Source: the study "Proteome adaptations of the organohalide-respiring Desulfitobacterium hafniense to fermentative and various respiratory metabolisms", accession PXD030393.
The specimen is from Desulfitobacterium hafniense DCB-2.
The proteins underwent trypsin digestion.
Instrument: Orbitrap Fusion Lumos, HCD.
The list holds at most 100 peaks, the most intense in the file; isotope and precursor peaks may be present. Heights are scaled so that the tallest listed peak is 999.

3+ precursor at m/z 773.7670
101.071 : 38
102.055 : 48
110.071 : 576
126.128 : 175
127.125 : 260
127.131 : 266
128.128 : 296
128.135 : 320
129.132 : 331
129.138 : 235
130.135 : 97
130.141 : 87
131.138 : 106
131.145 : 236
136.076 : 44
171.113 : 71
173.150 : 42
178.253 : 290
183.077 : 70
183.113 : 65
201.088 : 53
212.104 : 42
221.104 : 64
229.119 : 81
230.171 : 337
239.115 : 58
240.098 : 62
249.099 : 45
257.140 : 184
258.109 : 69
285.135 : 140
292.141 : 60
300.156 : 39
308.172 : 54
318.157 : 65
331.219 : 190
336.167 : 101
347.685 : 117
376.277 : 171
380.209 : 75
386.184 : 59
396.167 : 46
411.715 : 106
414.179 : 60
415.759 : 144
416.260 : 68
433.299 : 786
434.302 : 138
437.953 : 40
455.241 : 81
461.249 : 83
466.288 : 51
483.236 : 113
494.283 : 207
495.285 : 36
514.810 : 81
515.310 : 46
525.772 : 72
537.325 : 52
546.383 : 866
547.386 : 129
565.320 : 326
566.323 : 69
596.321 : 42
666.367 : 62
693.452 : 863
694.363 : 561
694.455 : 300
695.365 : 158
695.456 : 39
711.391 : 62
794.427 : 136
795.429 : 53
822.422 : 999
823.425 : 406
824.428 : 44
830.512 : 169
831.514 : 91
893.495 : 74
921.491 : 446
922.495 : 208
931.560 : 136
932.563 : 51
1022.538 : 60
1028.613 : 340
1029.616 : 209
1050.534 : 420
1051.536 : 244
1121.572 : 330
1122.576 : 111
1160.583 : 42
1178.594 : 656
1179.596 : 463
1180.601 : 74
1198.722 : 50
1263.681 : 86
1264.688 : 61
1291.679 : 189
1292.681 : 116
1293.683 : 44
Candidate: (tmt)-TYAEQVEAGLPTHFIGK(tmt)
Estimated confidence: 0.99
Alternative assignments: n/a
Modifications: a TMT 6/10/11-plex tag on the N-terminus and a TMT 6/10/11-plex tag on K17; Theoretical neutral mass: 2318.2676 Da; Precursor error: +5.0 ppm; Explained intensity: 93%; Bond coverage: 16 of 16; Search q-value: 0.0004; Protein: Aldehyde oxidase and xanthine dehydrogenase molybdopterin binding (Dhaf_3146, B8G1B6); Organism: Desulfitobacterium hafniense; Order taken from the database: none
Fragment annotation: 822.422 = b5+, 546.383 = y3+, 693.452 = y4+, 433.299 = y2+, 1178.594 = b9+, 110.071 = imm(H), 694.363 = b4+, 1179.596 = b9+ isotope, 921.491 = b6+, 1050.534 = b7+, 823.425 = b5+ isotope, 1028.613 = y7+, 230.171 = whole tag, 129.132 = reporter, 1121.572 = b8+, 565.320 = b3+, 128.135 = reporter, 694.455 = y4+ isotope, 128.128 = reporter, 127.131 = reporter, 127.125 = reporter, 1051.536 = b7+ isotope, 131.145 = reporter, 129.138 = reporter, 1029.616 = y7+ isotope, 922.495 = b6+ isotope, 494.283 = b2+, 331.219 = b1+, 1291.679 = b10+, 257.140 = internal-HF-CO, 126.128 = reporter, 376.277 = y1+, 830.512 = y5+, 695.365 = b4+ isotope, 415.759 = y5++, 285.135 = internal-HF, 434.302 = y2+ isotope, 931.560 = y6+, 794.427 = a5+, 547.386 = y3+ isotope, 1292.681 = b10+ isotope, 483.236 = internal-PTHF, 1122.576 = b8+ isotope, 131.138 = reporter, 336.167 = internal-PTH, 130.135 = reporter, 831.514 = y5+ isotope, 130.141 = reporter, 1263.681 = a10+, 455.241 = internal-HFIG, 229.119 = internal-VE, 514.810 = y7++, 893.495 = a6+, 1180.601 = b9+ 2nd isotope, 171.113 = internal-GL, 183.077 = internal-AE-H2O, 258.109 = internal-EQ, 566.323 = b3+ isotope, 416.260 = y5++ isotope, 318.157 = internal-PTH-H2O, 221.104 = internal-TH-H2O, 240.098 = internal-EQ-H2O, 666.367 = a4+, 1264.688 = a10+ isotope, 1022.538 = a7+, 386.184 = internal-THF, 239.115 = internal-TH, 201.088 = internal-AE, 795.429 = a5+ isotope, 537.325 = a3+, 466.288 = y6++, 932.563 = y6+ isotope, 1198.722 = y9+, 102.055 = imm(E), 515.310 = y7++ isotope, 1293.683 = b10+ 2nd isotope, 136.076 = imm(Y), 824.428 = b5+ 2nd isotope, 1160.583 = b9-H2O+, 596.321 = internal-PTHFI, 695.456 = y4+ 2nd isotope, 300.156 = internal-VEA, 101.071 = imm(Q), 495.285 = b2+ isotope